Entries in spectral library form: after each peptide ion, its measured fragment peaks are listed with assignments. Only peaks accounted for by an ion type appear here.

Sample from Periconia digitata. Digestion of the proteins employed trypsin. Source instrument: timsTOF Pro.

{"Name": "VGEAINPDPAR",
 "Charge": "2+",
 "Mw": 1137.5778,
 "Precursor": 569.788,
 "Mz": [258.105, 286.135, 343.202, 357.173, 371.189, 427.232, 428.214, 442.264, 458.235, 470.259, 555.284, 567.273, 669.326, 782.410, 853.447, 893.414, 1039.518],
 "h": [37, 50, 188, 202, 51, 69, 41, 91, 28, 61, 782, 74, 999, 743, 447, 170, 70],
 "assignment": ["GEA internal", "b_3", "y_3", "b_4", "GEAI internal", "y_8++", "EAIN internal", "a_5", "y_4", "b_5", "y_5", "b_6-NH3", "y_6", "y_7", "y_8", "b_9", "y_10"]}
Posterior probability: 99%

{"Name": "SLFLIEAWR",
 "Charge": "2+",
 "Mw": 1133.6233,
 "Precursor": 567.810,
 "Mz": [344.166, 348.188, 415.208, 432.228, 503.280, 543.256, 561.270, 574.359, 674.354, 787.438, 934.512],
 "h": [30, 20, 26, 50, 13, 38, 432, 33, 999, 819, 819],
 "assignment": ["y_2-NH3", "b_3", "y_3-NH3", "y_3", "FLIE internal", "y_4-H2O", "y_4", "b_5", "y_5", "y_6", "y_7"]}
Posterior probability: 99%

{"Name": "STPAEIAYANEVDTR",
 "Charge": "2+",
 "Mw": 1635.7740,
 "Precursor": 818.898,
 "Mz": [411.223, 458.227, 482.257, 484.232, 486.216, 490.253, 652.327, 670.339, 676.330, 733.343, 804.380, 833.394, 904.439, 949.441, 967.448, 1018.481, 1038.483, 1134.549, 1280.609, 1448.693],
 "h": [24, 13, 29, 13, 58, 19, 30, 16, 17, 96, 215, 56, 46, 16, 311, 17, 275, 17, 33, 999],
 "assignment": ["PAEI internal", "a_5", "PAEIA internal", "y_8++", "b_5", "y_4", "b_7-H2O", "b_7", "y_12++", "y_6", "y_7", "b_8", "b_9", "y_8-H2O", "y_8", "b_10", "y_9", "y_10-NH3", "y_11", "y_13"]}
Posterior probability: 90%

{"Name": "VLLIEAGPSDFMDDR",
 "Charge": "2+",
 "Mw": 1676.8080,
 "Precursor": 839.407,
 "Mz": [326.240, 439.327, 469.297, 536.205, 555.730, 568.369, 639.407, 668.427, 683.276, 696.423, 793.472, 798.304, 830.392, 862.499, 982.392, 1039.407, 1093.415, 1110.450, 1221.486, 1239.482, 1335.551, 1352.569, 1465.640, 1578.741, 1677.802],
 "h": [55, 174, 51, 43, 28, 88, 178, 23, 110, 118, 44, 21, 90, 26, 740, 895, 23, 419, 32, 424, 30, 242, 256, 22, 999],
 "assignment": ["b_3", "b_4", "LLIE internal", "y_4", "y_10++", "b_5", "b_6", "a_7", "y_5", "b_7", "b_8", "y_6", "parent-H2O++", "b_9-H2O", "y_8", "y_9", "y_10-NH3", "y_10", "y_11-H2O", "y_11", "y_12-NH3", "y_12", "y_13", "y_14", "parent"]}
Posterior probability: 99%